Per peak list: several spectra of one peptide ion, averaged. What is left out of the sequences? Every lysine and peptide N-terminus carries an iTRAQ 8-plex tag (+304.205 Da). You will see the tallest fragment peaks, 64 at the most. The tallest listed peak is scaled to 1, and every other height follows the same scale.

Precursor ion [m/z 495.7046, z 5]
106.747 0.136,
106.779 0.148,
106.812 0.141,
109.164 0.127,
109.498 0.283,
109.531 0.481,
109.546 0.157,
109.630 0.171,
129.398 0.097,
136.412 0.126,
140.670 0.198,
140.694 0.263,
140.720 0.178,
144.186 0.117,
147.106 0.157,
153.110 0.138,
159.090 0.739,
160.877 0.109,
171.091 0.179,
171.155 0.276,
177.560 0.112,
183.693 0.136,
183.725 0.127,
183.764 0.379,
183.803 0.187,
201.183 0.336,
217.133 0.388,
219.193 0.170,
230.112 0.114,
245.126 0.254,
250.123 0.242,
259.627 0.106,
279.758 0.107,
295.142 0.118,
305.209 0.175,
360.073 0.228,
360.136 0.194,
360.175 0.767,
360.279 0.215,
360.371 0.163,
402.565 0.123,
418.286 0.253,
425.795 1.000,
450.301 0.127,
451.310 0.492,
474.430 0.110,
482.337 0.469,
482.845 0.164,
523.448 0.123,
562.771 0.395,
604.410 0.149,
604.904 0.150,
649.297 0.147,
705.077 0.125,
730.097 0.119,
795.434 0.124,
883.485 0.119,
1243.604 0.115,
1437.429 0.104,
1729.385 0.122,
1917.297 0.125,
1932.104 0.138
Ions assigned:
451.310	y1
418.286	b1
425.795	b2++
482.337	b3++
159.090	imm W
305.209	whole tag
482.845	b3++ isotope
Interpretation: LKLPFFEVPTGWK
Match confidence: probable, 90%
PTMs: only the fixed ones | Intensity explained: 24% | Backbone bonds with an ion: 4 of 12

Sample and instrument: Derived from Arabidopsis thaliana. MS2 fragmentation method: HCD.